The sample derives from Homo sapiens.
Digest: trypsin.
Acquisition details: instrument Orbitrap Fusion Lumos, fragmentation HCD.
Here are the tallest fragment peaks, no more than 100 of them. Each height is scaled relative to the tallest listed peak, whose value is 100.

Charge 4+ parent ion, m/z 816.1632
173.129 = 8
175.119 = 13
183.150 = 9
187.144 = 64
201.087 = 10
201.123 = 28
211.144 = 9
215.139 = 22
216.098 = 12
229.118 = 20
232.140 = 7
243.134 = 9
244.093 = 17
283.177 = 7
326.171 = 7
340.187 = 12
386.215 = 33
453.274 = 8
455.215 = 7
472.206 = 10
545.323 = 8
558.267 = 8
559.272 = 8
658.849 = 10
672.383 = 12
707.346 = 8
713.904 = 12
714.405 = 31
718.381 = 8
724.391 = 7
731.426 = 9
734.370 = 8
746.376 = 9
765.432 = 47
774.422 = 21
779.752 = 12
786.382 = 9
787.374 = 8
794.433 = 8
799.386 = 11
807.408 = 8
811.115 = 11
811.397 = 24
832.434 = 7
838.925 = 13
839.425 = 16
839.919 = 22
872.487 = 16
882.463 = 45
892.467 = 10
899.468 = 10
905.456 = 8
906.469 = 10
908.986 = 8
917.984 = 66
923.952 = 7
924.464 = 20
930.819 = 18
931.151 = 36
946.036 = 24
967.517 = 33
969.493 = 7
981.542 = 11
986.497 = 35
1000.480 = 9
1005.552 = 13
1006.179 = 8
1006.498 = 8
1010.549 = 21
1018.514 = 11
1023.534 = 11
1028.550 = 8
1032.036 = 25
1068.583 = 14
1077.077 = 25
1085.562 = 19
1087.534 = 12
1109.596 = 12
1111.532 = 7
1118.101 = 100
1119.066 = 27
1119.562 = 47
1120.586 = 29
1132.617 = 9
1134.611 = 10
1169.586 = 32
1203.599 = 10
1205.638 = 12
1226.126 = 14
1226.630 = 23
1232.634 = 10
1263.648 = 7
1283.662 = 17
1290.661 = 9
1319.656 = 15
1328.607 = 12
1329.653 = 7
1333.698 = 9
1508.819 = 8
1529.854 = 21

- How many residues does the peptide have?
  Its length is 28 residues.

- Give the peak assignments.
  175.119 is y1 +R, 545.323 is y4 +AWL, 731.426 is y6 +SV, 1068.583 is y9 +SHL, 1205.638 is y10 +H, 1333.698 is y11 +Q, 774.422 is y13++ +TI, 882.463 is y15++ +SE, 917.984 is y16++ +A, 967.517 is y17++ +V, 1032.036 is y18++ +E, 1119.066 is y19++ +C(pam), 746.376 is y19+++, 1169.586 is y20++ +T, 1226.126 is y21++ +L, 1290.661 is y22++ +E, 930.819 is y24+++ +PL, 229.118 is b2 +VE, 472.206 is b4 +QD, 811.397 is b7 +PLE, 924.464 is b8 +L, 1328.607 is b11 +TC(pam)E, 714.405 is y6-NH3, 658.849 is y11-NH3++, 1529.854 is y13-H2O, 765.432 is y13-H2O++, 908.986 is y16-H2O++, 1023.534 is y18-NH3++, 906.469 is b8-H2O, 201.123 is a2, 326.171 is int DPL, 340.187 is int PLE, 453.274 is int PLEL, 455.215 is int DPLE, 931.151 is y24+++ iso1, 1119.562 is y19++ iso1, 1226.630 is y21++ iso1

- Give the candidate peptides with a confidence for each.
  VEQDPLELTC(pam)EVASETIQHSHLSVAWLR
Certainty: 90%
Runners-up: -